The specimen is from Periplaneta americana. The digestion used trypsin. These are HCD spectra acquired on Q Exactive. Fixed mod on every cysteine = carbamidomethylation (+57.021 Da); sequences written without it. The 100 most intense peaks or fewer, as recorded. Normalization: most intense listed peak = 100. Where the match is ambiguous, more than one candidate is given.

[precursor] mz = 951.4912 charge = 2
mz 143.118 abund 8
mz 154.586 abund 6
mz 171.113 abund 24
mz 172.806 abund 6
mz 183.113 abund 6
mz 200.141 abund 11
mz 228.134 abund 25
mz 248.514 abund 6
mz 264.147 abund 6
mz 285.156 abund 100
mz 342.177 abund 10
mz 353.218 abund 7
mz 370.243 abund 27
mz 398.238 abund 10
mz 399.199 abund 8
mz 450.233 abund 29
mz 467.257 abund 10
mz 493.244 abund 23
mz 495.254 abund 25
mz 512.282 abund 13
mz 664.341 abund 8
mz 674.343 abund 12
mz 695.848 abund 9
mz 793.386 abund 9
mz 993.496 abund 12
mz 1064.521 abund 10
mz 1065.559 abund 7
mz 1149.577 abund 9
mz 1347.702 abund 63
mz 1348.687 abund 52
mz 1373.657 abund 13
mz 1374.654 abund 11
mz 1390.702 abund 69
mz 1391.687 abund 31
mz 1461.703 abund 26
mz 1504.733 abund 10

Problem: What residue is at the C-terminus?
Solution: Lysine, i.e. K.

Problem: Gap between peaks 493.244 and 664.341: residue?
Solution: Between the peaks lies a gap of 171.097, matching lysine (K) with carbamylation, for which the residue mass is 171.101.

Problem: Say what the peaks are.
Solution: 143.118: a(2), 171.113: b(2), 200.141: internal LN-CO, 228.134: internal LN, 285.156: b(3), 342.177: internal NLN, 370.243: a(4), 398.238: b(4), 493.244: y(5), 495.254: b(5)-NH3, 512.282: b(5), 664.341: y(6), 695.848: y(13) 2+, 793.386: y(7), 993.496: y(9), 1064.521: y(10), 1373.657: y(13)-NH3, 1374.654: y(13)-NH3 13C, 1390.702: y(13), 1504.733: y(14)

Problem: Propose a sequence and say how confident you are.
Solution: {"GLNLNPTQATVEK[Carbamyl]MGGTK": "90%"}

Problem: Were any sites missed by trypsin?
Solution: No missed sites.

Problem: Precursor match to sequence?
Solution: Theoretical m/z 951.4911; mass error +0.1 ppm.

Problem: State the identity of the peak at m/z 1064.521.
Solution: m/z 1064.521 is y(10): the last 10 residues (ATVEKMGGTK), charge 1+.